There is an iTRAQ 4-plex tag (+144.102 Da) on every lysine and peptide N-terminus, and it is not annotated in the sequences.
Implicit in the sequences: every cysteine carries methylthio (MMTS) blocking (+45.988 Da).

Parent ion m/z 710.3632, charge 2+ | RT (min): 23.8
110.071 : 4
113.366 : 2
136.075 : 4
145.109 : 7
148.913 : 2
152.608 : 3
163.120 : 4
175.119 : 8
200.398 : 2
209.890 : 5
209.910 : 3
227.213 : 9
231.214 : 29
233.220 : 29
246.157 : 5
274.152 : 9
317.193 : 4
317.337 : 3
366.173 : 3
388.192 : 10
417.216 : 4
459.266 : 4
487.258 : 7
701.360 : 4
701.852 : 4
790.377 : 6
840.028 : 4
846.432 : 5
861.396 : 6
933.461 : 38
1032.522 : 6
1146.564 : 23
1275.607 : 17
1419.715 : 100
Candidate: ENVSSEALEAAR
Confidence: secure, 99%
Modifications: only the fixed ones; Molecular formula: C55[13C]3H98N17[15N]O23; Precursor mass error: -0.3 ppm; Share of listed intensity explained: 66%; Cleavages seen: 9 of 11; Measured neutral mass: 1418.712 Da
Ions assigned: y1 at 175.12; y2 at 246.16; y3 at 317.19; y8 at 846.43; y9 at 933.46; y10 at 1032.52; y11 at 1146.56; b1 at 274.15; b2 at 388.19; b3 at 487.26; b6 at 790.38; b7 at 861.40; a3 at 459.27; precursor-H2O²⁺ at 701.36; precursor-NH3²⁺ at 701.85; precursor at 1419.72; cleaved tag at 145.11

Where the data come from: Species listed for the study: Triticum aestivum and Triticum turgidum subsp. durum. Amylase/trypsin inhibitors (ATIs) were silenced in common wheat (Bobwhite, by RNAi) and durum wheat (Svevo, by CRISPR-Cas9 editing), and controls and silenced lines were compared by several LC-MS/MS quantitation approaches. In this iTRAQ dataset each durum or common wheat repetition combined the control cultivar (two channels) and one silenced line (two channels) in a 4-plex, fractionated into 12 high-pH fractions. Experimental condition: material: wholemeal flour (grain); extract: total extractable protein (50% 1-propanol, Tris-HCl, DTT), tryptic peptides; itraq mix: control cultivar (114, 116) and ATI-silenced line (115, 117). Peptides were generated by digestion with trypsin. Spectrometer: Q Exactive HF.